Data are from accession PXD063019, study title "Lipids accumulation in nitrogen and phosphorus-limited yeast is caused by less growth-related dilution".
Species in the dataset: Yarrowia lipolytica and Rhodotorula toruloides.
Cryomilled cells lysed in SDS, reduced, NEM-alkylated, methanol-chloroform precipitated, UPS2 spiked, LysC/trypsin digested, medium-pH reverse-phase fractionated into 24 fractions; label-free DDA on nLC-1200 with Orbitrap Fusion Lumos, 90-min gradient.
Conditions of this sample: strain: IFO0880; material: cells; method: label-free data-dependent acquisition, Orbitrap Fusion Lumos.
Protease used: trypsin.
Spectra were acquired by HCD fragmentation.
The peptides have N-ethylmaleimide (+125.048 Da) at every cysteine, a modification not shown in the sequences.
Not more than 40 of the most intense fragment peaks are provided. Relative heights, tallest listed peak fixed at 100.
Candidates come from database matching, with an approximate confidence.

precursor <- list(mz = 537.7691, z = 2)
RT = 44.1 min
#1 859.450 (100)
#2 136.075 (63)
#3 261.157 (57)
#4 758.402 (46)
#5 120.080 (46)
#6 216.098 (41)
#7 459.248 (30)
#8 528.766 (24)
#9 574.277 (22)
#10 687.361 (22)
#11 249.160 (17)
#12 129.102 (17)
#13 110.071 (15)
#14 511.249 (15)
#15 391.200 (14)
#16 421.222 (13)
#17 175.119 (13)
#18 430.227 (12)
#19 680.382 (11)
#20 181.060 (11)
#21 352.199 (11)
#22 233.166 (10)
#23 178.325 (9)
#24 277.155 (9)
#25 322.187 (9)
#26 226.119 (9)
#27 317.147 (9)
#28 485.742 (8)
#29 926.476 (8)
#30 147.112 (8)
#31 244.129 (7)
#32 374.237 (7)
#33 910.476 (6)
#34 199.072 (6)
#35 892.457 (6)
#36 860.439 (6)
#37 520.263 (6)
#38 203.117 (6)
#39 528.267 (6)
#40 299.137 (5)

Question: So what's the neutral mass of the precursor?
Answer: Neutral mass = 2 × (m/z − 1.00728) = 1073.524 Da.

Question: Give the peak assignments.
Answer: y1 +R at 175.12 | y2 +F at 322.19 | y3 +H at 459.25 | y4 +D at 574.28 | y5 +L at 687.36 | y6 +A at 758.40 | y7 +T at 859.45 | y7(2+) at 430.23 | b2 +SQ at 216.10 | b3 +T at 317.15 | y7-18(2+) at 421.22 | y8-17(2+) at 485.74 | b2-17 at 199.07 | b3-18 at 299.14 | prec-18(2+) at 528.77 | H immonium at 110.07 | F immonium at 120.08

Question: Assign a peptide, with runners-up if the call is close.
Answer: SQTALDHFR (firm)